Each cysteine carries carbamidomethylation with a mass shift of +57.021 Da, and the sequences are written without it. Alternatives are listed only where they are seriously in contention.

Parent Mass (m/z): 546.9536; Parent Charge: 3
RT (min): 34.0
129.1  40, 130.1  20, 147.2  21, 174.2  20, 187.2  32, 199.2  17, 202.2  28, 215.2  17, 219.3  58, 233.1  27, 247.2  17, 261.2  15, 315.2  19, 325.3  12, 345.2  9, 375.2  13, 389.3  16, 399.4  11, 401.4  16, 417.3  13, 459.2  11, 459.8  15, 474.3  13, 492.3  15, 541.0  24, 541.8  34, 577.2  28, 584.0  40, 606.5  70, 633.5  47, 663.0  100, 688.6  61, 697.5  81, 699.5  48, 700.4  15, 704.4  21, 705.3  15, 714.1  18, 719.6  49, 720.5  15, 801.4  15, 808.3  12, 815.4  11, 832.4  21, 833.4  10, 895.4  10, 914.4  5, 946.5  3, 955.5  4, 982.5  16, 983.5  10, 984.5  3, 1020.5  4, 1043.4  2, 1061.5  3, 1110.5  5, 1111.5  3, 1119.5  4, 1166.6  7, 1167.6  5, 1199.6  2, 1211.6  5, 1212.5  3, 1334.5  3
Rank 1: NSILTQSSIYDNRK (99%)
PTMs: none
Molecular formula: C69H115N21O25
Calculated monoisotopic mass: 1637.8373 Da
Precursor mass error: +1.0 ppm
Share of listed intensity explained: 34%
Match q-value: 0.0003
Protein match: Arf-GAP with Rho-GAP domain, ANK repeat and PH domain-containing protein 2 (Arap2, Q8BZ05)
Protein positions: 369-382
Species: Mus musculus
Interpreted peaks: 147.2 = y1; 417.3 = y3; 808.3 = y6; 895.4 = y7; 982.5 = y8; 1110.5 = y9; 1211.6 = y10; 606.5 = y10²⁺; 663.0 = y11²⁺; 719.6 = y12²⁺; 202.2 = b2; 315.2 = b3; 129.1 = y1-H2O; 174.2 = a2; 541.0 = prec-H2O³⁺; 983.5 = y8 13C; 1111.5 = y9 13C; 1212.5 = y10 13C

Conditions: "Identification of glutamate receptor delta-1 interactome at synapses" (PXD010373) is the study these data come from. The analysed material came from Mus musculus. Peptides were produced with trypsin as the protease. Fragment spectra were generated by HCD and measured on Orbitrap Fusion Lumos. Fragment m/z values are accurate only to about 0.5.